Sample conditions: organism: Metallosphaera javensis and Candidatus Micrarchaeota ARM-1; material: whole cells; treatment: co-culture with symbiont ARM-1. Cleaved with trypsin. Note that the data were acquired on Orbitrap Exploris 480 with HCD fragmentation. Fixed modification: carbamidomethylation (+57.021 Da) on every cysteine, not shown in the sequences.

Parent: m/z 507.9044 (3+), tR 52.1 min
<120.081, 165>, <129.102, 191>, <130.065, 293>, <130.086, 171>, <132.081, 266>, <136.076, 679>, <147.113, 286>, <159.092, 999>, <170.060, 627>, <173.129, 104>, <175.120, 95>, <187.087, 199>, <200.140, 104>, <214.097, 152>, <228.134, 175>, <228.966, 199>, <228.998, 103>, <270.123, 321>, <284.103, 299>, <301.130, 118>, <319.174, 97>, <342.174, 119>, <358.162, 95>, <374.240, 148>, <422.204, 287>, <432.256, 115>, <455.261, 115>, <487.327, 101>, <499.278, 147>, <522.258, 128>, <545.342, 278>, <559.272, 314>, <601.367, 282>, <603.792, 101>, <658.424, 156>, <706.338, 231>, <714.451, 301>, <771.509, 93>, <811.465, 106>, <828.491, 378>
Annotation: Imm-F (120.081) | y1-H2O (129.102) | y1-NH3 (130.086) | Imm-Y (136.076) | y1 (147.113) | Imm-W (159.092) | y7²⁺ (422.204) | y9²⁺ (522.258) | y5 (559.272) | y10²⁺ (603.792) | y6 (706.338)
ID: EWYSIHFPEADK
Chance of being right: 0.98
Modifications: none | Theoretical neutral mass: 1520.6936 Da | Precursor mass error: -1.5 ppm | Explained intensity: 39% | Cleavages seen: 6 of 11 | Residues whose order the peaks leave open: E1-W2, S4-I5, P8-D11